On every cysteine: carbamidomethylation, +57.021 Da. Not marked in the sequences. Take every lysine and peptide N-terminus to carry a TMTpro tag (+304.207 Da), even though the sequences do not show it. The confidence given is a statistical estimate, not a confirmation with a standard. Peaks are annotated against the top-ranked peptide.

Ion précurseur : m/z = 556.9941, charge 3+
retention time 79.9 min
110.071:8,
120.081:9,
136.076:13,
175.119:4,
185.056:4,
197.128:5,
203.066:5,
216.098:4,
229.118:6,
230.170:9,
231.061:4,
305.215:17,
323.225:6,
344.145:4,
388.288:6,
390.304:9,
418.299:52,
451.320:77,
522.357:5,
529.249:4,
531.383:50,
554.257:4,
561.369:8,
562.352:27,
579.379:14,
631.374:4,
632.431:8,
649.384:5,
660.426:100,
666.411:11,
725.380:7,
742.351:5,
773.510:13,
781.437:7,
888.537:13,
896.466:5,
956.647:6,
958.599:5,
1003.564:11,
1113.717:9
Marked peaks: 185.056 (int(DS-H2O)), 203.066 (int(DS)), 216.098 (int(SQ)), 229.118 (int(LD)), 231.061 (int(DD)), 305.215 (intact tag), 344.145 (int(LDD)), 390.304 (a1+), 418.299 (b1+), 451.320 (y1+), 531.383 (b2+), 561.369 (y2-H2O+), 562.352 (y2-NH3+), 579.379 (y2+), 632.431 (a3+), 649.384 (y3-NH3+), 660.426 (b3+), 666.411 (y3+), 773.510 (b4+), 781.437 (y4+), 888.537 (b5+), 896.466 (y5+), 1003.564 (b6+)
ID: LIELDDSQK [0.99]
Calculated mass: 1667.9591 Da
Precursor mass error: +0.8 ppm
Intensity explained: 81%
Bonds covered: 8 of 8
Source protein: DENN domain containing 4C (Dennd4c, A0ABK0L1E9)
Species: Rattus norvegicus
Observed mass: 1667.960 Da

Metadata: The sample material stems from Rattus norvegicus. Recorded for this sample: material: hippocampus; time: young adult (8 weeks old at start); tmt mix: ethanol gavage and water gavage rats; fraction: 1. The protease here was trypsin. Tandem mass spectra were obtained on Q Exactive HF.